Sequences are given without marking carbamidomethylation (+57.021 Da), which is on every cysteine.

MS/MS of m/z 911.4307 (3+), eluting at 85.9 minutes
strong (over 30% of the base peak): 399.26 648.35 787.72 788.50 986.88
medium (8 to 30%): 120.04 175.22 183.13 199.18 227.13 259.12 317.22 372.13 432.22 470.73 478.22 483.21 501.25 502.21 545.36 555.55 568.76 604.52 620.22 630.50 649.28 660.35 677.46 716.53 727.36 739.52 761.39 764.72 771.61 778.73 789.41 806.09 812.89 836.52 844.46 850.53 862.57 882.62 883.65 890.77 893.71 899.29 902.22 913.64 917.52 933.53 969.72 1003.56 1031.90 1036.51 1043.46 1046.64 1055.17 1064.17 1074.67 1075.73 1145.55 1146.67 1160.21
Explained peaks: 120.04 (Imm-F) | 175.22 (y_1+) | 317.22 (y_3+) | 432.22 (y_4+) | 501.25 (b_4+) | 545.36 (y_5+) | 648.35 (b_5+) | 649.28 (b_5+ iso1) | 660.35 (y_6+) | 677.46 (b_12++) | 761.39 (b_6+) | 787.72 (y_15++) | 986.88 (y_19++) | 1003.56 (y_9+) | 1074.67 (y_10+) | 1075.73 (y_10+ iso1) | 1145.55 (y_11+)
Top candidate: EIEEFLPEGDPPSFAASQQDLDAAR
Match confidence: confident, 99%
PTMs: none
Elemental formula: C119H178N30O44
Monoisotopic mass: 2731.2613 Da
Precursor error: +3.3 ppm
Backbone bonds with an ion: 13 of 24
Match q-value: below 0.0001
Protein match: 30S ribosomal protein S5, putative (TGME49_285970, S8F5G8)
Residues: 706-730
Precursor neutral mass: 2731.270 Da

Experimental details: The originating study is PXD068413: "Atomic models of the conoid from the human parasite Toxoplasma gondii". In terms of species, the sample is from Toxoplasma gondii. Digestion was done with trypsin. The mass spectrometer was Orbitrap Eclipse. The fragment scans are low resolution (about ±0.5 m/z).